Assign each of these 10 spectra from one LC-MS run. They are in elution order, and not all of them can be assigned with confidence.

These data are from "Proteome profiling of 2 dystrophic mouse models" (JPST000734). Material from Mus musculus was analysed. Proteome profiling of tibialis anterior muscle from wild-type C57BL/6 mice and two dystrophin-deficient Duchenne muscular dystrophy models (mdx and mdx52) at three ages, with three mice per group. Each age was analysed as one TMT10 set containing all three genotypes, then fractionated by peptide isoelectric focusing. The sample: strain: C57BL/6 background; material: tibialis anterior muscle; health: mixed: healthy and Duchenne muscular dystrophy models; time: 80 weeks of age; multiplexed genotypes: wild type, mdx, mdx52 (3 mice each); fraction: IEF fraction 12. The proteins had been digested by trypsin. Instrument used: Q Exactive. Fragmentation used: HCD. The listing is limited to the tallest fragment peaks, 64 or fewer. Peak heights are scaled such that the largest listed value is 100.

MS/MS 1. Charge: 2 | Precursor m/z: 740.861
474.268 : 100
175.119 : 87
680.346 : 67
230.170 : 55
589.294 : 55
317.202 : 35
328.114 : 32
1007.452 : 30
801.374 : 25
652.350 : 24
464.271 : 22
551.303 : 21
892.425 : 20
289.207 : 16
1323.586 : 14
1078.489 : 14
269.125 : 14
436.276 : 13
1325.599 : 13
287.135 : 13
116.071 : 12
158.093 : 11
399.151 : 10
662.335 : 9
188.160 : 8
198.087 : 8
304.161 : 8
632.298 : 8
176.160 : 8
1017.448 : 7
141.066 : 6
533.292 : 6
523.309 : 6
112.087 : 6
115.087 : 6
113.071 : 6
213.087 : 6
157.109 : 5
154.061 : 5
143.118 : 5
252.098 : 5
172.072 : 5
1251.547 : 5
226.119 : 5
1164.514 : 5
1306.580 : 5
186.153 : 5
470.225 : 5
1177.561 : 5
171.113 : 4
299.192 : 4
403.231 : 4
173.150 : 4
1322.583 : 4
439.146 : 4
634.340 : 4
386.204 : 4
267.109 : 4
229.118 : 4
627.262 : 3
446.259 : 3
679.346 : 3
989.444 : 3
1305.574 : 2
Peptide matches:
#1 [TMT6plex]-SFSEPDDAVER: secure
PTMs: a TMT 6/10/11-plex tag on the N-terminus; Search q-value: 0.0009
Annotation:
* 112.087 = R-17 immonium
* 143.118 = internal AV-28
* 157.109 = y1-18
* 158.093 = y1-17
* 171.113 = internal AV
* 175.119 = y1
* 213.087 = internal PD
* 229.118 = internal VE
* 230.170 = whole tag
* 287.135 = y2-17
* 289.207 = a1
* 304.161 = y2
* 317.202 = b1
* 328.114 = internal PDD
* 386.204 = y3-17
* 399.151 = internal PDDA
* 403.231 = y3
* 436.276 = a2
* 446.259 = b2-18
* 464.271 = b2
* 474.268 = y4
* 523.309 = a3
* 533.292 = b3-18
* 551.303 = b3
* 589.294 = y5
* 627.262 = internal PDDAVE
* 652.350 = a4
* 662.335 = b4-18
* 680.346 = b4
* 801.374 = y7
* 892.425 = b6
* 989.444 = b7-18
* 1007.452 = b7
* 1017.448 = y9
* 1078.489 = b8
* 1164.514 = y10
* 1177.561 = b9

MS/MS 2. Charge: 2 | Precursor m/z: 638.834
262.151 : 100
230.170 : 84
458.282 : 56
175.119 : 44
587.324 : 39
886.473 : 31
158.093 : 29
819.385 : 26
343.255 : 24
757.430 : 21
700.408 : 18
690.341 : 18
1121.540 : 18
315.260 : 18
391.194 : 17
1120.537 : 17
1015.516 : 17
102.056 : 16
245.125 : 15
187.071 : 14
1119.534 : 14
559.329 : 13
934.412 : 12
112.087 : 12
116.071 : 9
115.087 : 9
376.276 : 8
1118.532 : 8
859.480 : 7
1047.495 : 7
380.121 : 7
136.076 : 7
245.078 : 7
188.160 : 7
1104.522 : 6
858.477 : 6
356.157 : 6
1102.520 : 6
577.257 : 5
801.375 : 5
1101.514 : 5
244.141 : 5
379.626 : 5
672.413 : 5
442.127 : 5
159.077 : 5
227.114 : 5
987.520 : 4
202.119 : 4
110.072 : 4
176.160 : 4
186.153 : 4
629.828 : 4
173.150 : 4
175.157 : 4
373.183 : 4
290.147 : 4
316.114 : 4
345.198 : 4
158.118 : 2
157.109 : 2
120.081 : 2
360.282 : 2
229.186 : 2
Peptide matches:
#1 [TMT6plex]-IDELGEESR: secure
PTMs: a TMT 6/10/11-plex tag on the N-terminus; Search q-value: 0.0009
Annotation:
* 102.056 = E immonium
* 112.087 = R-17 immonium
* 157.109 = y1-18
* 158.093 = y1-17
* 159.077 = internal GE-28
* 175.119 = y1
* 187.071 = internal GE
* 230.170 = whole tag
* 244.141 = y2-18
* 245.078 = internal DE
* 245.125 = y2-17
* 262.151 = y2
* 315.260 = a1
* 316.114 = internal GEE
* 343.255 = b1
* 373.183 = y3-18
* 391.194 = y3
* 458.282 = b2
* 559.329 = a3
* 577.257 = y5
* 587.324 = b3
* 629.828 = parent-18^2+
* 672.413 = a4
* 690.341 = y6
* 700.408 = b4
* 757.430 = b5
* 801.375 = y7-18
* 819.385 = y7
* 858.477 = a6
* 886.473 = b6
* 934.412 = y8
* 987.520 = a7
* 1015.516 = b7

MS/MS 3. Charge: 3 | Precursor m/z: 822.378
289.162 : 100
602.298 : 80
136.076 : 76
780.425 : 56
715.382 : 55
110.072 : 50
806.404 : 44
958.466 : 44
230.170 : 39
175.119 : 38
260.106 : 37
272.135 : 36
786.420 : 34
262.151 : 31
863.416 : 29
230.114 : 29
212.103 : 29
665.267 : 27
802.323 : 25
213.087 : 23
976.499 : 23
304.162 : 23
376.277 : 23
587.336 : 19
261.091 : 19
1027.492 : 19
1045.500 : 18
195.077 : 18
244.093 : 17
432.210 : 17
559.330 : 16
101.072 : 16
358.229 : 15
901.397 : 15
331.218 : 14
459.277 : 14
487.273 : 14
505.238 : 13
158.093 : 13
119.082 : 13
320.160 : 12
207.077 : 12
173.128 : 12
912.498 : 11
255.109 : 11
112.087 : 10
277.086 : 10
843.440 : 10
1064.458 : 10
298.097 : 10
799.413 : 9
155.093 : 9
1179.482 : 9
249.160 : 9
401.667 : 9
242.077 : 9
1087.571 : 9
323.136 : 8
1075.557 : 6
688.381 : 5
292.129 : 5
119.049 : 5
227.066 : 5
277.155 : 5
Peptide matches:
#1 [TMT6plex]-QEDLAGDSLQDYVHC[Carbamidomethyl]TDNR: secure
PTMs: a TMT 6/10/11-plex tag on the N-terminus and carbamidomethylation on C15; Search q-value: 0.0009
Annotation:
* 101.072 = Q immonium
* 110.072 = H immonium
* 112.087 = R-17 immonium
* 136.076 = Y immonium
* 158.093 = y1-17
* 175.119 = y1
* 230.170 = whole tag
* 244.093 = internal QD
* 272.135 = y2-17
* 289.162 = y2
* 298.097 = internal HC[Carbamidomethyl]
* 358.229 = b1
* 401.667 = y6^2+
* 459.277 = a2
* 487.273 = b2
* 505.238 = y4
* 602.298 = b3
* 665.267 = y5
* 715.382 = b4
* 786.420 = b5
* 802.323 = y6
* 843.440 = b6
* 901.397 = y7
* 958.466 = b7
* 1027.492 = b8-18
* 1045.500 = b8
* 1064.458 = y8
* 1179.482 = y9

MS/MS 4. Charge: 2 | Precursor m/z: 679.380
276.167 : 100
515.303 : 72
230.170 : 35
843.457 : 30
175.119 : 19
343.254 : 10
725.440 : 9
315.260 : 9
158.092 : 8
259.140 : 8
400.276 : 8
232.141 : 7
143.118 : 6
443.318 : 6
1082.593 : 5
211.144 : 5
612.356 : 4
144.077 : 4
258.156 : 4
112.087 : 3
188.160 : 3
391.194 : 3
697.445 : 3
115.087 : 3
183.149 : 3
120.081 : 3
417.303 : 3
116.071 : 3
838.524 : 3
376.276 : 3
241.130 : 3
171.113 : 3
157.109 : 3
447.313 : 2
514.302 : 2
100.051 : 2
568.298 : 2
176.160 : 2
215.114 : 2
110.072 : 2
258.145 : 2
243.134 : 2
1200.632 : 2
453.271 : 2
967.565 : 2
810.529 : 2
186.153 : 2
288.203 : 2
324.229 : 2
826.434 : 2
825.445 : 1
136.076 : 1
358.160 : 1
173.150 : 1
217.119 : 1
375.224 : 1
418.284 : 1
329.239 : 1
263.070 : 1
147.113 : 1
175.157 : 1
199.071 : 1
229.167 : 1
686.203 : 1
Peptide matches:
#1 [TMT6plex]-LGDPLLEDTR: secure
PTMs: a TMT 6/10/11-plex tag on the N-terminus; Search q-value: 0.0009
Annotation:
* 112.087 = R-17 immonium
* 157.109 = y1-18
* 158.092 = y1-17
* 175.119 = y1
* 183.149 = internal PL-28
* 211.144 = internal PL
* 230.170 = whole tag
* 243.134 = internal LE
* 258.156 = y2-18
* 259.140 = y2-17
* 276.167 = y2
* 315.260 = a1
* 324.229 = internal PLL
* 343.254 = b1
* 358.160 = internal LED
* 391.194 = y3
* 400.276 = b2
* 453.271 = internal PLLE
* 515.303 = b3
* 568.298 = internal PLLED
* 612.356 = b4
* 697.445 = a5
* 725.440 = b5
* 810.529 = a6
* 825.445 = y7-18
* 826.434 = y7-17
* 838.524 = b6
* 843.457 = y7
* 967.565 = b7
* 1082.593 = b8

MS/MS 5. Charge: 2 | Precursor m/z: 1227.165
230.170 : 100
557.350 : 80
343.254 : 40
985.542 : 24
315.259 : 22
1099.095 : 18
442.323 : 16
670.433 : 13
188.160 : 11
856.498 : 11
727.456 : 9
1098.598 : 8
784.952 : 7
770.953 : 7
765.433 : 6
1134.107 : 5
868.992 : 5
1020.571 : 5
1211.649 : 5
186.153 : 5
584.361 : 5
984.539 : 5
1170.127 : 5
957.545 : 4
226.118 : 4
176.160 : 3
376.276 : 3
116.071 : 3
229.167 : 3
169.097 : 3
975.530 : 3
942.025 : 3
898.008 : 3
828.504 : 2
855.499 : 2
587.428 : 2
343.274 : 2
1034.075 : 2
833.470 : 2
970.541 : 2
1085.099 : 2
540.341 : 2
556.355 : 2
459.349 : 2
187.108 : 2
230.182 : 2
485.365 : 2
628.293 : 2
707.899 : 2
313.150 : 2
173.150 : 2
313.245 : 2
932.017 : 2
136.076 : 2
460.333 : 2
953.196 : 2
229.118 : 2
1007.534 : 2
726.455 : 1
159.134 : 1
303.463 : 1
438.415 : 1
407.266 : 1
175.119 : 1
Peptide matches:
#1 [TMT6plex]-IVDLGEEPEK[TMT6plex]PAGSSVEAAP: secure
PTMs: a TMT 6/10/11-plex tag on the N-terminus and a TMT 6/10/11-plex tag on K10; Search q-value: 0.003
Annotation:
* 116.071 = y1
* 169.097 = y2-18
* 187.108 = y2
* 226.118 = internal PAG
* 229.118 = internal DL
* 230.170 = whole tag
* 313.150 = internal PAGS
* 315.259 = a1
* 343.254 = b1
* 442.323 = b2
* 557.350 = b3
* 584.361 = internal PEK[TMT6plex]
* 670.433 = b4
* 727.456 = b5
* 784.952 = b10^2+
* 828.504 = a6
* 833.470 = b11^2+
* 856.498 = b6
* 868.992 = b12^2+
* 932.017 = b14-18^2+
* 957.545 = a7
* 975.530 = b15-18^2+
* 984.539 = b15^2+
* 985.542 = b7
* 1034.075 = b16^2+
* 1098.598 = b17^2+
* 1099.095 = b17^2+ 13C
* 1134.107 = b18^2+
* 1211.649 = b9

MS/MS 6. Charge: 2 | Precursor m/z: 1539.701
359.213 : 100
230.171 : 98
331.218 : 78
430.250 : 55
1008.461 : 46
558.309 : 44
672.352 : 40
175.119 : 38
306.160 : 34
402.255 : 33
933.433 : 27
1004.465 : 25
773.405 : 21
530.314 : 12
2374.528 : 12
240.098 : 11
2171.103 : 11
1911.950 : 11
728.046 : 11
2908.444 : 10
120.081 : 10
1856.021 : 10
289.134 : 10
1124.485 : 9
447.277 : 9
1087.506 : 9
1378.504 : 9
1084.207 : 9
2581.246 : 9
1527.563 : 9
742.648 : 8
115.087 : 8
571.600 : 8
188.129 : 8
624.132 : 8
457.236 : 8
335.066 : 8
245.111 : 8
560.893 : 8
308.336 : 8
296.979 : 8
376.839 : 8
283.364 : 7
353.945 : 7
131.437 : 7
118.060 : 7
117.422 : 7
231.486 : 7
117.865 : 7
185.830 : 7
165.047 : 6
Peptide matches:
#1 [TMT6plex]-EAQNTC[Carbamidomethyl]AM[Oxidation]LTTFNEVDMSNIQEMR: probable
PTMs: a TMT 6/10/11-plex tag on the N-terminus, carbamidomethylation on C6 and oxidation on M8; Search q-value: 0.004
Annotation:
* 120.081 = F immonium
* 175.119 = y1
* 230.171 = whole tag
* 289.134 = y2-17
* 306.160 = y2
* 331.218 = a1
* 359.213 = b1
* 402.255 = a2
* 430.250 = b2
* 530.314 = a3
* 558.309 = b3
* 672.352 = b4
* 773.405 = b5
* 933.433 = b6
* 1004.465 = b7
* 1008.461 = y8
* 1087.506 = b8-64

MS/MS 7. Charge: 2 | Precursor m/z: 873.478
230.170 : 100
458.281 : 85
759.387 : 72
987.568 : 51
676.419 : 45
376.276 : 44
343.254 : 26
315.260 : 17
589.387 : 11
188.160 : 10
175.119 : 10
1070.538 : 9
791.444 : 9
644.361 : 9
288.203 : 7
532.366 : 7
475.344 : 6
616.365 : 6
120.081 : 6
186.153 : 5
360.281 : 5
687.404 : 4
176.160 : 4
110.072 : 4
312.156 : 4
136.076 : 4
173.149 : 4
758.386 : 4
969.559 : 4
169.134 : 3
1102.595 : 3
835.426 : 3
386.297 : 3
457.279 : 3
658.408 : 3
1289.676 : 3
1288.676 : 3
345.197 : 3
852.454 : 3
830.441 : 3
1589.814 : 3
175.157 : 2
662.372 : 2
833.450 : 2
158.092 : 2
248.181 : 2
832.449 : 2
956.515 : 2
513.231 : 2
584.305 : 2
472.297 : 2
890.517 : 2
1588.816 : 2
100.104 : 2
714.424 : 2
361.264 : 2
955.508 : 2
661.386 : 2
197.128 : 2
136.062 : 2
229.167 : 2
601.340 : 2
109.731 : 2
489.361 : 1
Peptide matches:
#1 [TMT6plex]-LDWDPVDSGGVK[TMT6plex]: secure
PTMs: a TMT 6/10/11-plex tag on the N-terminus and a TMT 6/10/11-plex tag on K12; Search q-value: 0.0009
Annotation:
* 169.134 = internal PV-28
* 197.128 = internal PV
* 230.170 = whole tag
* 312.156 = internal DPV
* 315.260 = a1
* 343.254 = b1
* 376.276 = y1
* 458.281 = b2
* 475.344 = y2
* 513.231 = internal PVDSGG
* 532.366 = y3
* 589.387 = y4
* 616.365 = a3
* 644.361 = b3
* 658.408 = y5-18
* 676.419 = y5
* 759.387 = b4
* 791.444 = y6
* 890.517 = y7
* 955.508 = b6
* 956.515 = b6 13C
* 969.559 = y8-18
* 987.568 = y8
* 1070.538 = b7
* 1102.595 = y9
* 1288.676 = y10
* 1289.676 = y10 13C

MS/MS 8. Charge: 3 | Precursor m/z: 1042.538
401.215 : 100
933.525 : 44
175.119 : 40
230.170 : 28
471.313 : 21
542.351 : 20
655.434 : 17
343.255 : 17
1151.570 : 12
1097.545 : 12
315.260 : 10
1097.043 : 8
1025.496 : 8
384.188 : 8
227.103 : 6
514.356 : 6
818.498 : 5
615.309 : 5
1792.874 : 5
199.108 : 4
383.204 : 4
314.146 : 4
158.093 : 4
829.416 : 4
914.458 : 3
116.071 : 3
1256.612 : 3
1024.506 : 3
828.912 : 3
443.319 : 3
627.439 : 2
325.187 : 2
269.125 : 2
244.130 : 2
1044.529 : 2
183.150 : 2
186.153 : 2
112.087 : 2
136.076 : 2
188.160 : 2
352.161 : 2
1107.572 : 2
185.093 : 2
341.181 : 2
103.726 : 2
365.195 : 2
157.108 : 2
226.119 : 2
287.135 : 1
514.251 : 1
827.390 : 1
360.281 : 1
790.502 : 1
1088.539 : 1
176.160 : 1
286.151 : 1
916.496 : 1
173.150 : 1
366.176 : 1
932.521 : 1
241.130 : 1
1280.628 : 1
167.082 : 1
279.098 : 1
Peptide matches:
#1 [TMT6plex]-LQALYDPINPDRETLDQPSLTDPER: uncertain
#2 [TMT6plex]-IQALYDPINPDRETLDQPSLTDPER: uncertain
Mass alone cannot separate the I and L versions.
Annotation (first sequence):
* 112.087 = R-17 immonium
* 136.076 = Y immonium
* 157.108 = y1-18
* 158.093 = y1-17
* 167.082 = internal PS-18
* 175.119 = y1
* 185.093 = internal PS
* 199.108 = internal PE-28
* 226.119 = internal QP
* 227.103 = internal PE
* 230.170 = whole tag
* 279.098 = internal YD
* 286.151 = y2-18
* 287.135 = y2-17
* 315.260 = a1
* 325.187 = internal PIN
* 343.255 = b1
* 383.204 = y3-18
* 384.188 = y3-17
* 401.215 = y3
* 443.319 = a2
* 471.313 = b2
* 514.251 = internal PSLTD
* 514.356 = a3
* 542.351 = b3
* 627.439 = a4
* 655.434 = b4
* 790.502 = a5
* 818.498 = b5
* 828.912 = y14^2+
* 829.416 = y14^2+ 13C
* 914.458 = y8
* 916.496 = b6-17
* 933.525 = b6
* 1024.506 = y9-18
* 1025.496 = y9-17
* 1088.539 = y19-17^2+
* 1097.043 = y19^2+
* 1097.545 = y19^2+ 13C

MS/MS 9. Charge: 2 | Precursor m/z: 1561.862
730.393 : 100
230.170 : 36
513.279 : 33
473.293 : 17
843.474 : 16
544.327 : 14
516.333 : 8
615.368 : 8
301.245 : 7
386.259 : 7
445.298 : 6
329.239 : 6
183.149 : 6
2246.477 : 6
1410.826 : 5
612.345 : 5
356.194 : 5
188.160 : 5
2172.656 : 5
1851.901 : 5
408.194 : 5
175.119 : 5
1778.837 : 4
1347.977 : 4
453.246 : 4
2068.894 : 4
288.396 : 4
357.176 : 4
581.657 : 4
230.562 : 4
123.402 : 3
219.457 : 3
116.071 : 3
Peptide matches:
#1 [TMT6plex]-VGSAADIPINISETDLSLLTATVVPPSGR: probable
PTMs: a TMT 6/10/11-plex tag on the N-terminus; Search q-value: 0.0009
Annotation:
* 175.119 = y1
* 230.170 = whole tag
* 301.245 = a1
* 329.239 = b1
* 386.259 = b2
* 445.298 = a3
* 473.293 = b3
* 513.279 = y5
* 516.333 = a4
* 544.327 = b4
* 612.345 = y6
* 615.368 = b5
* 730.393 = b6
* 843.474 = b7
* 1410.826 = y14

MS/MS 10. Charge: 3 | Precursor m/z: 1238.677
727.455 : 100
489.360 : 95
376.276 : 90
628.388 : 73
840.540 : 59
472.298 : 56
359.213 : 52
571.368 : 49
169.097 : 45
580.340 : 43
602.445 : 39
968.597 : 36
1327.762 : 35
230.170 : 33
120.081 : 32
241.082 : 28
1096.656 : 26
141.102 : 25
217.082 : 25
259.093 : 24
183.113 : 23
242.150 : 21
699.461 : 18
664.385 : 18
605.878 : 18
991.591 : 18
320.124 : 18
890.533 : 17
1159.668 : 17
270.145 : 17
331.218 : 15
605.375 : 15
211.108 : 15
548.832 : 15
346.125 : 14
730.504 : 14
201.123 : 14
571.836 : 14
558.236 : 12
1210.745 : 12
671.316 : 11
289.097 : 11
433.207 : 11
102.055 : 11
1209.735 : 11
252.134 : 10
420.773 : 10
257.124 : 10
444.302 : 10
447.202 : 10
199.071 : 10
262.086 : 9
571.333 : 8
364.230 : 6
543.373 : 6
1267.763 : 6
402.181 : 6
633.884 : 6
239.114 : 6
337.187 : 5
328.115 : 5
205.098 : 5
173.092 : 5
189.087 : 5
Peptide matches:
#1 [TMT6plex]-ELVGVLQQLGFDISEEEVTAPAPATC[Carbamidomethyl]QILK[TMT6plex]: secure
PTMs: a TMT 6/10/11-plex tag on the N-terminus, carbamidomethylation on C26 and a TMT 6/10/11-plex tag on K30; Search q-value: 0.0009
Annotation:
* 102.055 = E immonium
* 120.081 = F immonium
* 141.102 = internal AP-28
* 169.097 = internal AP
* 173.092 = internal TA
* 183.113 = internal IS-18
* 189.087 = internal SE-28
* 199.071 = internal SE-18
* 201.123 = internal IS
* 205.098 = internal GF
* 217.082 = internal SE
* 230.170 = whole tag
* 241.082 = internal EE-18
* 242.150 = internal LQ
* 252.134 = internal TAP-18
* 257.124 = internal QQ
* 259.093 = internal EE
* 262.086 = internal TC[Carbamidomethyl]
* 270.145 = internal TAP
* 289.097 = internal C[Carbamidomethyl]Q
* 320.124 = internal GFD
* 328.115 = internal SEE-18
* 331.218 = a1
* 337.187 = internal APAP
* 346.125 = internal SEE
* 359.213 = b1
* 376.276 = y1
* 402.181 = internal C[Carbamidomethyl]QI
* 433.207 = internal LGFD
* 444.302 = a2
* 472.298 = b2
* 489.360 = y2
* 543.373 = a3
* 558.236 = internal PATC[Carbamidomethyl]Q
* 571.333 = y8-18^2+
* 571.368 = b3
* 580.340 = y8^2+
* 602.445 = y3
* 628.388 = b4
* 664.385 = y10^2+
* 671.316 = internal PATC[Carbamidomethyl]QI
* 699.461 = a5
* 727.455 = b5
* 730.504 = y4
* 840.540 = b6
* 890.533 = y5
* 968.597 = b7
* 991.591 = y6
* 1096.656 = b8
* 1159.668 = y8
* 1209.735 = b9
* 1210.745 = b9 13C
* 1327.762 = y10